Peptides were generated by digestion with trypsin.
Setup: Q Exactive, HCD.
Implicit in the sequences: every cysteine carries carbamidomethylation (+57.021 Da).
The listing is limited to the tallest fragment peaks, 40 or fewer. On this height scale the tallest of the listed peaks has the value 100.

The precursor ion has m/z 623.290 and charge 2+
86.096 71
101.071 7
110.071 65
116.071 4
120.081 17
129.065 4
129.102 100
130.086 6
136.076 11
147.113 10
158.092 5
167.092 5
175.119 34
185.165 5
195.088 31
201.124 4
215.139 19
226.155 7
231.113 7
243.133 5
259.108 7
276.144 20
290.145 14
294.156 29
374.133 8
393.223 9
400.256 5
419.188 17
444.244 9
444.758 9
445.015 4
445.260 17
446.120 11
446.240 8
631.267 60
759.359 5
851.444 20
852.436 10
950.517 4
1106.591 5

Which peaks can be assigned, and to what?
- 86.10: Imm-L/I
- 101.07: Imm-Q
- 120.08: Imm-F
- 158.09: y1-17
- 175.12: y1
- 231.11: a2
- 259.11: b2
- 290.15: y2
- 374.13: b3
- 419.19: y3
- 631.27: y5
- 759.36: y6

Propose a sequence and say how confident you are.
1) [-17.0265]-QFDLKPDEDR: 99%

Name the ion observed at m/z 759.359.
What appears at m/z 759.359 is y6, namely the last 6 residues (KPDEDR), charge 1+.

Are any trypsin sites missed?
No missed sites.

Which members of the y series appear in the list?
y1, y2, y3, y5 and y6.

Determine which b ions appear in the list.
b2 and b3.